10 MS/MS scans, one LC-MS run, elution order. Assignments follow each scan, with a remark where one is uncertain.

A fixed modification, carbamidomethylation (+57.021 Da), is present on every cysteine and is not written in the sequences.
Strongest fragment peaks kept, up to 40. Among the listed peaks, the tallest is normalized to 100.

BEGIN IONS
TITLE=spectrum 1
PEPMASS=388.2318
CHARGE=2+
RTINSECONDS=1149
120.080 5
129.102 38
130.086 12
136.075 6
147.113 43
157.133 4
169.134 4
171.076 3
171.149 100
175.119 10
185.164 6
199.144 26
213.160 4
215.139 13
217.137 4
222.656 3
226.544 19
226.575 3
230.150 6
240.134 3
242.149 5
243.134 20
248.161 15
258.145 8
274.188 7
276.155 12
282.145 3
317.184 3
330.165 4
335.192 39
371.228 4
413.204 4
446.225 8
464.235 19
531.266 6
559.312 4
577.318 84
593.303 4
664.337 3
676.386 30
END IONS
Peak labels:
* 129.102 = y1-18
* 130.086 = y1-17
* 147.113 = y1
* 171.149 = a2
* 185.164 = int(VL-28)
* 199.144 = b2
* 213.160 = int(VL)
* 215.139 = int(LE-28)
* 230.150 = y2-18
* 243.134 = int(LE)
* 248.161 = y2
* 317.184 = y3-18
* 330.165 = int(LES)
* 335.192 = y3
* 446.225 = y4-18
* 464.235 = y4
* 559.312 = y5-18
* 577.318 = y5
* 676.386 = y6
Candidate sequences:
  VVLESTK (0.98)
Modifications: none
Elemental formula: C34H62N8O12
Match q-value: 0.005
Order not fixed by the main ion series: none

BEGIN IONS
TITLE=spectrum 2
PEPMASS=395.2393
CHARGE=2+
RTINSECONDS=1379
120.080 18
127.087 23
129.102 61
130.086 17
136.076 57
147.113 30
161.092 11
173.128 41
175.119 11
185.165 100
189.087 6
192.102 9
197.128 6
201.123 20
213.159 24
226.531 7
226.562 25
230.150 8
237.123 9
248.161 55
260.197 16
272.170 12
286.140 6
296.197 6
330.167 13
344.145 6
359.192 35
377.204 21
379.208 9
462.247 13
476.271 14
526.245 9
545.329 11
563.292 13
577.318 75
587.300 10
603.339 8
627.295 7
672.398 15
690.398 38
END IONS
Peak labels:
* 129.102 = y1-18
* 130.086 = y1-17
* 147.113 = y1
* 173.128 = int(TV-28)
* 185.165 = a2
* 201.123 = int(TV)
* 213.159 = b2
* 230.150 = y2-18
* 248.161 = y2
* 296.197 = b3-18
* 330.167 = int(TVE)
* 359.192 = y3-18
* 377.204 = y3
* 476.271 = y4
* 577.318 = y5
* 672.398 = y6-18
* 690.398 = y6
Candidate sequences:
  VLTVETK (0.98)
Modifications: none
Elemental formula: C35H64N8O12
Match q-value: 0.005
Order not fixed by the main ion series: none

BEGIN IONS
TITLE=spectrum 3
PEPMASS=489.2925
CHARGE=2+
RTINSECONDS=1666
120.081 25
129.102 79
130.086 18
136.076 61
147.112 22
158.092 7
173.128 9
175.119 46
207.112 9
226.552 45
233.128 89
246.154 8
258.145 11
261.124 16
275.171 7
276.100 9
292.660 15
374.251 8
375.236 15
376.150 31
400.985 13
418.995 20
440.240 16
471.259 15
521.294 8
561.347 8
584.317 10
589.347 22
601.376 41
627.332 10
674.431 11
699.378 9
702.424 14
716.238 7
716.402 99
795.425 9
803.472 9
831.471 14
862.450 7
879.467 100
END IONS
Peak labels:
* 120.081 = immonium F
* 129.102 = y1-18
* 130.086 = y1-17
* 147.112 = y1
* 258.145 = y2-18
* 674.431 = a6
* 702.424 = b6
* 803.472 = a7
* 831.471 = b7
Candidate sequences:
  KFLQKGEK (0.25)

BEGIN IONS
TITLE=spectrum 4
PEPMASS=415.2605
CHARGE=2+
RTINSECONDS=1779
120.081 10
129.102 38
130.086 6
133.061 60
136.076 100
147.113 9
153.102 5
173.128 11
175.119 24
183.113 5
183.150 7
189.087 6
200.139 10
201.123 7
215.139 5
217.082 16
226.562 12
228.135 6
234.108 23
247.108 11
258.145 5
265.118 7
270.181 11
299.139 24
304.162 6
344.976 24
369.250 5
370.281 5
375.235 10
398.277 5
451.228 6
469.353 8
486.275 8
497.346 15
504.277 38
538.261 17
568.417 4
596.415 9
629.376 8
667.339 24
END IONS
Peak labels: no ion series assigned
Candidate sequences: none found

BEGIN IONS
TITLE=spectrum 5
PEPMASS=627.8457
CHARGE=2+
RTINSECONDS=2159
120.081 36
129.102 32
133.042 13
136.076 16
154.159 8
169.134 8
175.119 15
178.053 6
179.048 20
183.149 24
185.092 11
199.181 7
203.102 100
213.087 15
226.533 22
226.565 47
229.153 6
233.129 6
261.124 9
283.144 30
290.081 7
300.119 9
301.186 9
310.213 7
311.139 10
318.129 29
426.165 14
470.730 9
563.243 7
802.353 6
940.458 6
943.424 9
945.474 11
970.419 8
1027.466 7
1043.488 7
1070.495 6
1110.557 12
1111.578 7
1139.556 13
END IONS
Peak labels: no ion series assigned
Candidate sequences: not identified

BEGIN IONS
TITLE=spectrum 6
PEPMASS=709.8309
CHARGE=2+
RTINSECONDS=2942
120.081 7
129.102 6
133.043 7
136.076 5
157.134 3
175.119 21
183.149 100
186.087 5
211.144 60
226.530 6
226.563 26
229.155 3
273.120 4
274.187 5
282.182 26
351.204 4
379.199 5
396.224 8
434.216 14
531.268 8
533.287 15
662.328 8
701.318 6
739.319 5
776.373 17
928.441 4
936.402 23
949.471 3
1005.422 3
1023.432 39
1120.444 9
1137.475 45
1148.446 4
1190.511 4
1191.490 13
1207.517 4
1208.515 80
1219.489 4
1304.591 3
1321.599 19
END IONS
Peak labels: no ion series assigned
Candidate sequences: no reliable match

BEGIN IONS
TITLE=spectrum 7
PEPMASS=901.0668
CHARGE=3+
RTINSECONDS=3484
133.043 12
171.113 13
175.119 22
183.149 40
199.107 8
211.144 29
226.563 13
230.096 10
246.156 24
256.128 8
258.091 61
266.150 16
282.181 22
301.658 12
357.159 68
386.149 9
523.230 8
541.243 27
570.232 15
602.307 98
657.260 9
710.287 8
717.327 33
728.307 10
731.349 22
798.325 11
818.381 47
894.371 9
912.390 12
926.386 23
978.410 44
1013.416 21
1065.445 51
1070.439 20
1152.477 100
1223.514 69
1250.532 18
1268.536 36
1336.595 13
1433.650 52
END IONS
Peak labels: no ion series assigned
Candidate sequences: no peptide assigned

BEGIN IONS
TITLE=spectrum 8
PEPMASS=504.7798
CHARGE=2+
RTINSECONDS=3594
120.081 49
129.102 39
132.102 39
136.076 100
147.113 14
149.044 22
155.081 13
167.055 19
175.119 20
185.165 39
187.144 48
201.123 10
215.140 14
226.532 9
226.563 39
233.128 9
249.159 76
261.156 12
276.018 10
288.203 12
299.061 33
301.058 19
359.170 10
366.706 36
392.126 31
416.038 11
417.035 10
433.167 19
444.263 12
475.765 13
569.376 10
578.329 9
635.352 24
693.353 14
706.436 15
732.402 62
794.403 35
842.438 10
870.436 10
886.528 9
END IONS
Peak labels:
* 120.081 = immonium F
* 129.102 = y1-18
* 136.076 = immonium Y
* 147.113 = y1
* 249.159 = a2
* 261.156 = y2
* 359.170 = int(PGFG)
* 366.706 = y7^2
* 578.329 = y5
* 635.352 = y6
* 732.402 = y7
Candidate sequences:
  YIPGFGLNK (0.90)
Modifications: none
Elemental formula: C49H73N11O12
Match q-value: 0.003
Order not fixed by the main ion series: Y1-I2, F5-L7

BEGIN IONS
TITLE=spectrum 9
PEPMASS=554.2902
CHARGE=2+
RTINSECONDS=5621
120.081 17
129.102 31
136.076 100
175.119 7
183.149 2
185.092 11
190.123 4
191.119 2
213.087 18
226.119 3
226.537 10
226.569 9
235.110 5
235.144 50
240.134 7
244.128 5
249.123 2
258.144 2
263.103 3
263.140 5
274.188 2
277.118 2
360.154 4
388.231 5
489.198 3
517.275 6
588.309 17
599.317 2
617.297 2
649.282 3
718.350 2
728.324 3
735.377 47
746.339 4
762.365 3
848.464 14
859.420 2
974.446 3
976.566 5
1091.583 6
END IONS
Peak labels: no ion series assigned
Candidate sequences: not identified

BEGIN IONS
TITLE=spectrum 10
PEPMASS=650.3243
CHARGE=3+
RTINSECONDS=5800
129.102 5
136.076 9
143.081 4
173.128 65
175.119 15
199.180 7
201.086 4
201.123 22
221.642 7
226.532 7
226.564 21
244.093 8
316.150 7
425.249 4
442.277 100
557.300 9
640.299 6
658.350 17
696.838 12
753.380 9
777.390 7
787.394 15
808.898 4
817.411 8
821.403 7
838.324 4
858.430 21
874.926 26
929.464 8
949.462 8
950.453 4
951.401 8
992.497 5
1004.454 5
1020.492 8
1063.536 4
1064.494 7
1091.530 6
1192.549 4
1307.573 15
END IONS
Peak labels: no ion series assigned
Candidate sequences: no reliable match

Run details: The sample comes from Fervidobacterium pennivorans DSM 9078. The sample: strain: DSM 9078; genome: CP003260. Proteolysis: trypsin. Measurements were performed with Orbitrap Exploris 480 as the instrument.